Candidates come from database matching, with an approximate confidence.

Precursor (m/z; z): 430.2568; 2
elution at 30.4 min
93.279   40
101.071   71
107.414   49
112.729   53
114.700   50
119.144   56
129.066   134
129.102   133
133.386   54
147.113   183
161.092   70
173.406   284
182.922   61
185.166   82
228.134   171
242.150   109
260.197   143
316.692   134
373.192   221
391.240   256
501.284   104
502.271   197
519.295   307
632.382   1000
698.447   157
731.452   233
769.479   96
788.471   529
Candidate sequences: {"AGVLQMLK": "99%"}
Formula: C38H70N10O10S
Precursor error: -0.8 ppm
Matched intensity: 79%
Bond coverage: 7 of 7
Source protein: 3-oxoacyl-[acyl-carrier-protein] reductase FabG (fabG4, A0A0D8FQT8)
Taxon: Ferrimicrobium acidiphilum
Assignments:
* 147.113 = y(1)
* 260.197 = y(2)
* 391.240 = y(3)
* 519.295 = y(4)
* 632.382 = y(5)
* 316.692 = y(5)^2
* 731.452 = y(6)
* 788.471 = y(7)
* 129.066 = b(2)
* 228.134 = b(3)
* 129.102 = y(1)-H2O
* 501.284 = y(4)-H2O
* 502.271 = y(4)-NH3
* 101.071 = a(2)
* 242.150 = int LQ
* 373.192 = int LQM

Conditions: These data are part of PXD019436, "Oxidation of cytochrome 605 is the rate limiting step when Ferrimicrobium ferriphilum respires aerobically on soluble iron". Species: Ferrimicrobium acidiphilum DSM 19497. Recorded for this sample: strain: DSM 19497; material: cells. Peptides were produced with trypsin as the protease. Acquisition details: instrument Orbitrap Fusion, fragmentation HCD.